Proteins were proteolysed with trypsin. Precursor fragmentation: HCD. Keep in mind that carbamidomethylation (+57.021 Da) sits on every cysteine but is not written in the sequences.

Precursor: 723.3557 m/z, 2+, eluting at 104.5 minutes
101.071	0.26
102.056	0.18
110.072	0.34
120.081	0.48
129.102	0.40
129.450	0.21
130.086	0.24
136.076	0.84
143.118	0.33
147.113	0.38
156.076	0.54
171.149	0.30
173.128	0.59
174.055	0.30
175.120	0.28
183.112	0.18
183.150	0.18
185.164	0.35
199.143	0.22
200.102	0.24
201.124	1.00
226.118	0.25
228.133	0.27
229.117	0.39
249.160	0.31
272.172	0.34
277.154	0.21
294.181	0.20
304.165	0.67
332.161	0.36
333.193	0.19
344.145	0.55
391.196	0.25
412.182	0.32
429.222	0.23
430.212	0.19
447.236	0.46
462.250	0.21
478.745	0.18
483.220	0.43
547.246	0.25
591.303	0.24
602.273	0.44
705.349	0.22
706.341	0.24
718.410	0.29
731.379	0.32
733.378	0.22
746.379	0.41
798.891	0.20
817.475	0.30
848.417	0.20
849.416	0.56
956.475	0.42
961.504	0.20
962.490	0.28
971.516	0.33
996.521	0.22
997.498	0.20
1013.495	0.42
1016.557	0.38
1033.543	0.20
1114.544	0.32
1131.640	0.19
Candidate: TIGSPQMLANEER
Assignment confidence: about even, 55%
Measured neutral mass: 1444.697 Da
Peak annotations: 175.120 -> y1, 304.165 -> y2, 547.246 -> y4, 731.379 -> y6, 1013.495 -> b10, 101.071 -> Imm-Q, 102.056 -> Imm-E